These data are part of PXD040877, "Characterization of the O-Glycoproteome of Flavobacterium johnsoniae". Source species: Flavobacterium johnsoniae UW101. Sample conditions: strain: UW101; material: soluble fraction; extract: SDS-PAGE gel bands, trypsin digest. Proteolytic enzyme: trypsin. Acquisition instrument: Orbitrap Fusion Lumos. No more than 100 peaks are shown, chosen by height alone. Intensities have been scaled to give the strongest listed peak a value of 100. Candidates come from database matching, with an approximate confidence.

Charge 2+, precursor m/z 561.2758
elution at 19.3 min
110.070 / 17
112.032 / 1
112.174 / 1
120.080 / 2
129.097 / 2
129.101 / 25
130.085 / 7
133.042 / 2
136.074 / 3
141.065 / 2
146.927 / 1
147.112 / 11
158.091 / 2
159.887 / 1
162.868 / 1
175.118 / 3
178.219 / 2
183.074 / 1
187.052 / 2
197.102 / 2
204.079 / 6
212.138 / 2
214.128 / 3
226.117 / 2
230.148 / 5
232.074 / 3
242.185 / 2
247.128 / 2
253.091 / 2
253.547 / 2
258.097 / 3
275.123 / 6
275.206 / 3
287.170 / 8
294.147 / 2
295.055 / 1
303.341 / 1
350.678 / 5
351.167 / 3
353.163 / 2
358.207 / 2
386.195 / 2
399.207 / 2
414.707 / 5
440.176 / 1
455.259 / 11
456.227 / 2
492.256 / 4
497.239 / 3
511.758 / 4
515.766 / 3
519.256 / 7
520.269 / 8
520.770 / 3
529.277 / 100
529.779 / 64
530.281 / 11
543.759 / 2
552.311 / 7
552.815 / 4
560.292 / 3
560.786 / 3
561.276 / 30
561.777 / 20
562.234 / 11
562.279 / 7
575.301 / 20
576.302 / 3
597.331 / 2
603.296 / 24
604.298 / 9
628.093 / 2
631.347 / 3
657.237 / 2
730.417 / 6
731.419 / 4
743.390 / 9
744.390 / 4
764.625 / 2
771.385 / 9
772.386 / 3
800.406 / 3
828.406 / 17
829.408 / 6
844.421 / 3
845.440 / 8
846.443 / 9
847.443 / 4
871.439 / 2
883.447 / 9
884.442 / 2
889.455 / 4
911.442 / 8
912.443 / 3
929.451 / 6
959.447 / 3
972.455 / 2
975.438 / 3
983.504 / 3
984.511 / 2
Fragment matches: y(1) +K (147.112), y(2) +M(ox) (294.147), y(3) +G (351.167), y(5) +PA (519.256), b(2) +GR (214.128), b(5) +GGA (399.207), b(6) +G (456.227), b(7) +F (603.296), b(8)^2+ +P (350.678), b(9) +A (771.385), b(9)^2+ (386.195), b(10) +G (828.406), b(10)^2+ (414.707), b(11) +M(ox) (975.438), y(1)-H2O (129.101), y(1)-NH3 (130.085), y(2)-CH4SO (230.148), y(3)-CH4SO (287.170), y(4)-CH4SO (358.207), y(5)-CH4SO (455.259), y(10)-CH4SO (844.421), b(2)-NH3 (197.102), b(11)-CH4SO (911.442), a(7) (575.301), a(9) (743.390), a(10) (800.406), p-CH4SO^2+ (529.277), p^2+ (561.276), int(PAG) (226.117), immonium F (120.080), p-CH4SO^2+ isotope (529.779), p-CH4SO^2+ 2nd isotope (530.281), p^2+ isotope (561.777), p^2+ 2nd isotope (562.279), a(7) isotope (576.302), b(7) isotope (604.298), a(9) isotope (744.390), b(9) isotope (772.386), b(10) isotope (829.408), b(11)-CH4SO isotope (912.443)
Match: GRGGAGFPAGM(ox)K, 0.99
Modifications: oxidation on M11 | Molecular formula: C47H76N16O14S | Theoretical neutral mass: 1120.5448 Da | Intensity explained: 69% | Cleavages seen: 8 of 11 | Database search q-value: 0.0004 | Organism: Flavobacterium johnsoniae | Observed mass: 1120.537 Da